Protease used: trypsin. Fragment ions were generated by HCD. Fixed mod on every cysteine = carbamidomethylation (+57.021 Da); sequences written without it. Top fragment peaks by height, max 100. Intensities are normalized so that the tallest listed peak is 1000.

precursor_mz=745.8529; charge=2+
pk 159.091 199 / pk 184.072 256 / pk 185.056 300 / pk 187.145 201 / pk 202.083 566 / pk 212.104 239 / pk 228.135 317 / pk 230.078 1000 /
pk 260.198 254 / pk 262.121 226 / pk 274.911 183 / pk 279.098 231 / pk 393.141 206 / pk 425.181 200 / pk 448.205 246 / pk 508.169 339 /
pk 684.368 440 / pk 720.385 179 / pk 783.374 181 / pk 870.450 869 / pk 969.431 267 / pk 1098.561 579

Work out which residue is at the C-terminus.
Lysine [K].

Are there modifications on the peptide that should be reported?
Modifications to report: none.

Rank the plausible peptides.
NDYDIWFNYIK (prob. 0.99)

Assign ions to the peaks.
- b2, 230.078
- y6, 870.450
- y8, 1098.561
- a2, 202.083
- y5, 684.368
- b4, 508.169
- y2, 260.198
- int DY, 279.098
- int FN, 262.121
- b3, 393.141
- int FNY, 425.181
- immonium W, 159.091

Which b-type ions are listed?
b2, b3 and b4.

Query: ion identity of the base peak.
That's b2 at m/z 230.078, in other words the first 2 residues (ND), charge 1+.